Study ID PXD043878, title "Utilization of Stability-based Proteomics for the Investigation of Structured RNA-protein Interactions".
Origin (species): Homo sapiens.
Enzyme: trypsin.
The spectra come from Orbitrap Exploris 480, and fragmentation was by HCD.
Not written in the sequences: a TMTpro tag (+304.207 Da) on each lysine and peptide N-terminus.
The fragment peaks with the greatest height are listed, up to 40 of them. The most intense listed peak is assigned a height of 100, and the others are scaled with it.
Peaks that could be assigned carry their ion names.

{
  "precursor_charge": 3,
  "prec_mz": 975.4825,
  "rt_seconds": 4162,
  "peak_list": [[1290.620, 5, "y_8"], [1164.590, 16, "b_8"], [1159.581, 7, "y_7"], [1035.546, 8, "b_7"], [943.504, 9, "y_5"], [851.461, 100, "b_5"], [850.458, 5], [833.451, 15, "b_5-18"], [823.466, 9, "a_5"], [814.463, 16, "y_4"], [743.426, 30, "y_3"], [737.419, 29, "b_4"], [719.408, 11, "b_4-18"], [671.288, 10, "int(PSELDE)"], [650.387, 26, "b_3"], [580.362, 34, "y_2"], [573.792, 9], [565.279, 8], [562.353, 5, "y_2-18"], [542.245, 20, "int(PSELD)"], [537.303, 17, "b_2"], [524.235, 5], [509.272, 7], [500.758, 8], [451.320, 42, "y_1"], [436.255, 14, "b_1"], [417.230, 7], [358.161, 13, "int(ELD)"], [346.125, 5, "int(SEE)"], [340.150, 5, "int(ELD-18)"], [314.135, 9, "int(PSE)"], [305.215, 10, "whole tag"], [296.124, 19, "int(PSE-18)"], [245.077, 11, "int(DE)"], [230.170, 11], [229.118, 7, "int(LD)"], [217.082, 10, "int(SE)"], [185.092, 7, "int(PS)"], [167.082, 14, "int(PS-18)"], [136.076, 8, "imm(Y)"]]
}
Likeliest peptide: MTLSNPSELDELMSEEAYEK
Confidence: near certain
Not ruled out: none found
Elemental formula: C113[13C]14H204N24[15N]4O45S2
Theoretical neutral mass: 2923.4328 Da
Mass error: -2.4 ppm
Matched intensity: 90%
Bonds covered: 14 of 19
Organism: Homo sapiens
Order not fixed by the main ion series: P6-S7, L9-L12, S14-E15